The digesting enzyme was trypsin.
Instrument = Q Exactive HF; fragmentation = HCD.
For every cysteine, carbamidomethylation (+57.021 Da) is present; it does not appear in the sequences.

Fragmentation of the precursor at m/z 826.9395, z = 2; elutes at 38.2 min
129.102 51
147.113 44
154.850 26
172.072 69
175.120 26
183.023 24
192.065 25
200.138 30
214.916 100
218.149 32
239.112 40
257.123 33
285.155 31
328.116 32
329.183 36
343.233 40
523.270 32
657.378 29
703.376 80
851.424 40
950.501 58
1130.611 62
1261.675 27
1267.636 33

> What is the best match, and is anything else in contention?
1. GNLTHSLQVTQQQAK - almost certain

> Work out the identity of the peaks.
129.10 y_1-H2O
147.11 y_1
172.07 b_2
200.14 y_2-H2O
218.15 y_2
239.11 internal TH
257.12 internal QQ
285.16 b_3
329.18 y_3-NH3
523.27 b_5
703.38 y_6
851.42 b_8
950.50 b_9
1130.61 y_10

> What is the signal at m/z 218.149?
The ion y_2 gives the peak at m/z 218.149; it corresponds to the last 2 residues (AK), charge 1+.

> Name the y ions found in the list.
y1, y2, y6 and y10.